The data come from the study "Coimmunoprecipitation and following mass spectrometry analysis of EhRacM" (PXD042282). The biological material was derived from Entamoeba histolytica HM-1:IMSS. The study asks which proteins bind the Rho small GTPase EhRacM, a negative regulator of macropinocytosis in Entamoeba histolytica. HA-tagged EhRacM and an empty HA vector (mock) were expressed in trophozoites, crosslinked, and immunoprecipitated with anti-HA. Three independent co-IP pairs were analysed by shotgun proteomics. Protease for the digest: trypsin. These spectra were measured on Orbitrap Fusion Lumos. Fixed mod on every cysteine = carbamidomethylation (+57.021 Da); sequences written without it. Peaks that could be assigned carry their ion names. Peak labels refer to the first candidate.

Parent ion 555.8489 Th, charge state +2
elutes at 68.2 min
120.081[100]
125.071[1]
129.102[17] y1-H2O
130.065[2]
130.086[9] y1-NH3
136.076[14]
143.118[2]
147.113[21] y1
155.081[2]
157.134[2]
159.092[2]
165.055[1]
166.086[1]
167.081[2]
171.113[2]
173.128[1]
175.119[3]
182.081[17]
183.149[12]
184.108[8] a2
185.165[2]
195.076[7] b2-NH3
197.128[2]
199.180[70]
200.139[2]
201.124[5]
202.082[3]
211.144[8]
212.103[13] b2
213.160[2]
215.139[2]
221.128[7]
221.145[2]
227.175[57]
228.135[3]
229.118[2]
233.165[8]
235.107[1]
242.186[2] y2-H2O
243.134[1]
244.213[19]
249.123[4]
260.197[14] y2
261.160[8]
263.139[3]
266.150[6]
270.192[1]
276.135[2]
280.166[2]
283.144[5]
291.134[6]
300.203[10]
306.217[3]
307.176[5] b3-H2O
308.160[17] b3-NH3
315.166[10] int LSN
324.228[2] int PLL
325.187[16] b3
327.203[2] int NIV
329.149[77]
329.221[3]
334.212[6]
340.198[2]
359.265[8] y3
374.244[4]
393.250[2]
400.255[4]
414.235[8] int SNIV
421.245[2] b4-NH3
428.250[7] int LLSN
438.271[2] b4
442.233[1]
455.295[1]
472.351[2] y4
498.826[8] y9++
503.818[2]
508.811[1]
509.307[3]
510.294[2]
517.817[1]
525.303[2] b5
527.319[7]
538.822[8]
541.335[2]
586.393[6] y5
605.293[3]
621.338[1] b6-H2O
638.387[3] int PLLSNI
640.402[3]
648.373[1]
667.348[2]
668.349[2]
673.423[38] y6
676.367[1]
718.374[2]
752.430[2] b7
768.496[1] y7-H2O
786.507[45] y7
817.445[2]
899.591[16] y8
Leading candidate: NPLLSNIVLK
Match confidence: confident, 99%
Modifications: none
Precursor error: +2.2 ppm
Bonds covered: 9 of 9
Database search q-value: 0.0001
Protein: HEAT repeat domain containing protein (EHI_151640, C4LSK5)
Protein positions: 292-301
Residues whose order the peaks leave open: none